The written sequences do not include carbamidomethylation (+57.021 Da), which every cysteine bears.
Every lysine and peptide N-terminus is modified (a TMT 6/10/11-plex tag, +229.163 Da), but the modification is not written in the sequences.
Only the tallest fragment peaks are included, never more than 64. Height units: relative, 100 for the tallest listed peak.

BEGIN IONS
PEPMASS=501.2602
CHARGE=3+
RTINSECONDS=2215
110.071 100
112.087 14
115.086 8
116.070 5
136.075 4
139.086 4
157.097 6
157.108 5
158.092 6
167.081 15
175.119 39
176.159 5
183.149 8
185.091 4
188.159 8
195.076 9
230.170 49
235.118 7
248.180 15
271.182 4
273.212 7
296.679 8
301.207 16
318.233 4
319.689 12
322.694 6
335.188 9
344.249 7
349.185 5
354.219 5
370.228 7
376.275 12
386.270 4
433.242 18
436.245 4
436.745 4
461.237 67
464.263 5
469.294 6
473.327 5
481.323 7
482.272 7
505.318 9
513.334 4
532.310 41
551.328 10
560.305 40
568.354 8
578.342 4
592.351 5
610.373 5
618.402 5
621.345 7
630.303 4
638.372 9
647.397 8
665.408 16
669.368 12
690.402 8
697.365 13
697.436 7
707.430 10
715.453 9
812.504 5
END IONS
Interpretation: ACVHPS(ph)PLRR
Conf.: confident, 99%
PTMs: phosphorylation on S6; Monoisotopic mass: 1500.7588 Da; Precursor error: +0.0 ppm; Cleavages seen: 6 of 9; Protein: Histone-lysine N-methyltransferase KMT5C (KMT5C, Q86Y97); Taxon: Homo sapiens; Precursor neutral mass: 1500.759 Da
Annotation: {"110.071": "H immonium", "112.087": "R-NH3 immonium", "157.108": "y1-H2O", "158.092": "y1-NH3", "175.119": "y1", "230.170": "cleaved tag", "235.118": "internal HP", "271.182": "y4^2+", "273.212": "a1", "301.207": "b1", "349.185": "b4^2+", "354.219": "y6-H3PO4^2+", "433.242": "a2", "461.237": "b2", "532.310": "a3", "560.305": "b3", "610.373": "y5-H3PO4", "669.368": "a4", "697.365": "b4", "707.430": "y6-H3PO4"}

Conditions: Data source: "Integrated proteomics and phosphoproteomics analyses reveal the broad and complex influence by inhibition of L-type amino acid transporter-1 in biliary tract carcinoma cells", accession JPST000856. The sample comes from Homo sapiens. Experimental condition: strain: KKU-100; material: biliary tract cancer cells; extract: IMAC phosphopeptide enrichment. Digested with trypsin. MS instrument: Q Exactive.